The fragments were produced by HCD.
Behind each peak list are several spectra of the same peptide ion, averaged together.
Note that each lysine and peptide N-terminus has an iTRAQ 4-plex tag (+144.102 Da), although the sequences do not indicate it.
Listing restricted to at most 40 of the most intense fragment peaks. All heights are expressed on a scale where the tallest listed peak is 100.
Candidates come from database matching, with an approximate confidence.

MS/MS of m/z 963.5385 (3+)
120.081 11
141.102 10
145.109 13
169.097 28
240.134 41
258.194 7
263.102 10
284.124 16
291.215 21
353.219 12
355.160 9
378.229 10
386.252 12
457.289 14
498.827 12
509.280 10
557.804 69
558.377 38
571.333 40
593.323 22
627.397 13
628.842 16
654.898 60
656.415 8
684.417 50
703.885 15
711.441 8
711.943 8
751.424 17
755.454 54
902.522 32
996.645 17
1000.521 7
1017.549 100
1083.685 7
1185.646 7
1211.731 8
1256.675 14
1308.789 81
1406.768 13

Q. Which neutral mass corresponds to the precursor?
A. That works out to 2887.594 Da: (m/z − 1.00728) × 3.

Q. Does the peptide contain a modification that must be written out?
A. Yes. To be listed: phosphorylation on S20.

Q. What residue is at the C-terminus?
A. It is lysine (K).

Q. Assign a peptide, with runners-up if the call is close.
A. LQANLAFDPAALLPGASPKS[+79.9663]PGLK
Conf.: 99%

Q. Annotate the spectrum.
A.
m/z 1017.549: b8+
m/z 1308.789: y11-H3PO4+
m/z 654.898: y11-H3PO4++
m/z 755.454: b6+
m/z 684.417: b5+
m/z 240.134: int PAA
m/z 571.333: b4+
m/z 558.377: y4+
m/z 902.522: b7+
m/z 169.097: int PA
m/z 291.215: y1+
m/z 751.424: y12-H2O++
m/z 996.645: y7-H3PO4+
m/z 284.124: int DPA
m/z 703.885: y11++
m/z 1256.675: b11+
m/z 457.289: b3+
m/z 1406.768: y11+
m/z 145.109: intact tag
m/z 627.397: y5-H3PO4+
m/z 386.252: b2+
m/z 353.219: int PAAL
m/z 498.827: y7-H3PO4++
m/z 120.081: imm(F)
m/z 263.102: int FD
m/z 141.102: int PA-CO
m/z 355.160: int DPAA
m/z 656.415: a5+
m/z 711.943: y12-H3PO4++ 13C
m/z 711.441: y12-H3PO4++
m/z 1211.731: y10-H3PO4+
m/z 1083.685: y8-H3PO4+
m/z 1000.521: b8-NH3+
m/z 258.194: b1+
m/z 1185.646: b10+

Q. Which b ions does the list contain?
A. b1, b2, b3, b4, b5, b6, b7, b8, b10 and b11.